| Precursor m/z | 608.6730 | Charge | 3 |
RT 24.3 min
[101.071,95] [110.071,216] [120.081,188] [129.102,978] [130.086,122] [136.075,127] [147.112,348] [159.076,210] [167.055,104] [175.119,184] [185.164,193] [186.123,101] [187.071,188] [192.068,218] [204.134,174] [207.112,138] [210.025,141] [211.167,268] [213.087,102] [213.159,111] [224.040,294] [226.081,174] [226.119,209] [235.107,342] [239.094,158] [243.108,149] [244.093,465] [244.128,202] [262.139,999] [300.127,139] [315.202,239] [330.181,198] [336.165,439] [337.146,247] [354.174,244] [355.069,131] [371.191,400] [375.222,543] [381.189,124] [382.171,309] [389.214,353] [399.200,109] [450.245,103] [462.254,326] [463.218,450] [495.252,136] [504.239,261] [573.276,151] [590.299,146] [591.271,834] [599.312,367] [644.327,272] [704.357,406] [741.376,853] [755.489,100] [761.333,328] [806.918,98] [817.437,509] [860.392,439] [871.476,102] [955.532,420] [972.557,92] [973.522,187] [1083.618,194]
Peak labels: 175.119 is y1, 450.245 is y3, 644.327 is y5, 741.376 is y6, 371.191 is y6^2, 213.159 is b2, 955.532 is b9, 1083.618 is b10, 185.164 is a2, 101.071 is imm(Q), 110.071 is imm(H), 120.081 is imm(F)
Interpretation: VIARPFVGDKPGHFQR, highly likely, 90%
Formula: C84H130N26O20
Precursor error: +0.9 ppm
Neutral mass: 1822.997 Da
Residues whose order the peaks leave open: V1-I2, A3-D9, G12-H13, F14-Q15
Likely interfering peptide: DAGLVDSDEPAK (2+, m/z 608.79): 147.112 is y1, 187.071 is b2, 244.093 is b3, 315.202 is y3, 761.333 is y7, 860.392 is y8

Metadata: Digestion was done with trypsin. Instrument of acquisition: Q Exactive HF.